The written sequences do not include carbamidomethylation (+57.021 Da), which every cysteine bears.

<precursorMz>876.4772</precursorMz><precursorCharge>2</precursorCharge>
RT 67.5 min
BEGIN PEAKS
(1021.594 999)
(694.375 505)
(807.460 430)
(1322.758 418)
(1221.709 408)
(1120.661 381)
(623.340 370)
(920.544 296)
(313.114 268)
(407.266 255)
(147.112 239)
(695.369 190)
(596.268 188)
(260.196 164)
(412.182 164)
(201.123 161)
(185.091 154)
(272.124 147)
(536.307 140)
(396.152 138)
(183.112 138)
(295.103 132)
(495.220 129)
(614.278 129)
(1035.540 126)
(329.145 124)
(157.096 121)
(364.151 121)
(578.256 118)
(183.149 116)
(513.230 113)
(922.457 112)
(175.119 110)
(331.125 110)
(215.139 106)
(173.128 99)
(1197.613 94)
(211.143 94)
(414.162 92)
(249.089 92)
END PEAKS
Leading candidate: VGDGTTTVTLLASEFLK
Chance of being right: 0.99
Could also be: none close
Formula: C78H130N18O27; Explained intensity: 74%; Bonds covered: 15 of 16; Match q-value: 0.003; Termini: one end was not made by the enzyme
Fragment ions: 147.112 is y1, 157.096 is b2, 173.128 is TV-CO internal, 183.112 is TV-H2O internal, 201.123 is TV internal, 215.139 is TL internal, 260.196 is y2, 272.124 is b3, 329.145 is b4, 331.125 is GDGT internal, 364.151 is SEF internal, 407.266 is y3, 412.182 is b5-H2O, 513.230 is b6-H2O, 536.307 is y4, 614.278 is b7-H2O, 623.340 is y5, 694.375 is y6, 807.460 is y7, 920.544 is y8, 1021.594 is y9, 1120.661 is y10, 1221.709 is y11, 1322.758 is y12

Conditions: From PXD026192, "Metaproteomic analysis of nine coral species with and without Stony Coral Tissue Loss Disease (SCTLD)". Proteolytic enzyme: trypsin. The data come from Orbitrap Fusion Lumos.